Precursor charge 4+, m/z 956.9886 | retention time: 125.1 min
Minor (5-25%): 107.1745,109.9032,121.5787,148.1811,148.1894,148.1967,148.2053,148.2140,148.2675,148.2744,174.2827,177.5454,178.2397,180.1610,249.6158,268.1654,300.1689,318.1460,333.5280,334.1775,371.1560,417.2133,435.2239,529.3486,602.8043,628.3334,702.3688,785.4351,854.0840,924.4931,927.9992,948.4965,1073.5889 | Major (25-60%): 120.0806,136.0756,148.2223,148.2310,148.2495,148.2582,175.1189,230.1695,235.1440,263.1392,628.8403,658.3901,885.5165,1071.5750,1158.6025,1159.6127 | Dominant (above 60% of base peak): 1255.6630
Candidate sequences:
  VYATILNAGTNTDGC[+57.0215]K[+229.1629]EQGVTFPSGEVQEQLIR, 0.90
PTMs: carbamidomethylation on C15 and a TMT 6/10/11-plex tag on K16 | Formula: C162[13C]4H267N44[15N]O56S | Theoretical neutral mass: 3823.9254 Da | Backbone bonds with an ion: 10 of 32 | Species: Felis catus | Neutral mass: 3823.925 Da | Order not fixed by the main ion series: V1-Y2, I5-F22, G25-E26, V27-Q28, Q30-I32
Interpreted peaks: 175.1189 -> y1+; 529.3486 -> y4+; 658.3901 -> y5+; 885.5165 -> y7+; 1071.5750 -> y9+; 1158.6025 -> y10+; 1255.6630 -> y11+; 628.3334 -> y11++; 263.1392 -> b2+; 334.1775 -> b3+; 435.2239 -> b4+; 417.2133 -> b4-H2O+; 235.1440 -> a2+; 371.1560 -> internal PSGE; 120.0806 -> Imm-F; 136.0756 -> Imm-Y; 230.1695 -> whole tag; 1159.6127 -> y10+ iso1

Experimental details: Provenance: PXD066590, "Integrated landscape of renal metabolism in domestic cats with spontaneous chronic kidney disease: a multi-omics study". Sample from Felis catus. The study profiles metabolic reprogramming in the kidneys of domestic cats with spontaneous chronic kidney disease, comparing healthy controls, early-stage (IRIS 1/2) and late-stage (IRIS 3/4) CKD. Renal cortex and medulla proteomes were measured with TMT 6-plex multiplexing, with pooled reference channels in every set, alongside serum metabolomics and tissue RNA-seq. Proteolysis: trypsin. Instrument = Orbitrap Fusion Lumos.